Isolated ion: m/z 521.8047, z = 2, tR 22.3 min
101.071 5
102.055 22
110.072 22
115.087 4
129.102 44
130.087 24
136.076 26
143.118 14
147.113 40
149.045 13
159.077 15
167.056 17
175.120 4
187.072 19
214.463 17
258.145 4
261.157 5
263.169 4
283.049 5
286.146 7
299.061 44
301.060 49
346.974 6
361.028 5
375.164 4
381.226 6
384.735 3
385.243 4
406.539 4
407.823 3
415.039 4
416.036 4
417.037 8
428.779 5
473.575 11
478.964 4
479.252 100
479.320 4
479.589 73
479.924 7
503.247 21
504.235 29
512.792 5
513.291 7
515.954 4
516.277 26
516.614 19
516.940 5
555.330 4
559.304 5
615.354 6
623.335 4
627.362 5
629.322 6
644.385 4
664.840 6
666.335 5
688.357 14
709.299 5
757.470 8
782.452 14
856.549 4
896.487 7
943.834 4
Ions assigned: y1 +K at 147.113 | y2 +N at 261.157 | y5 +RVQ at 644.385 | y6 +L at 757.470 | y7 +V at 856.549 | y7 2+ at 428.779 | b2 +GE at 187.072 | b5 +VLR at 555.330 | b7 +VQ at 782.452 | b8 +N at 896.487 | y1-H2O at 129.102 | y1-NH3 at 130.087 | y5-NH3 at 627.362 | a2 at 159.077 | a3 at 258.145 | precursor-H2O 2+ at 512.792 | precursor-NH3 2+ at 513.291 | Q immonium at 101.071 | E immonium at 102.055
Sequences that fit:
1. GEVLRVQNK 99%
Calculated monoisotopic mass: 1041.5931 Da
Precursor mass error: +1.7 ppm
Matched intensity: 28%
Backbone bonds with an ion: 6 of 8
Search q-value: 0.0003
Stretches of unproven order: G1-E2, V6-Q7

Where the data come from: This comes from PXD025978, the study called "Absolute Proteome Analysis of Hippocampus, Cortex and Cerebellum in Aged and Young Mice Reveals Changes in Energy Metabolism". Sample source (organism): Mus musculus. Protease: trypsin. The instrument was Q Exactive HF, and the fragmentation method was HCD.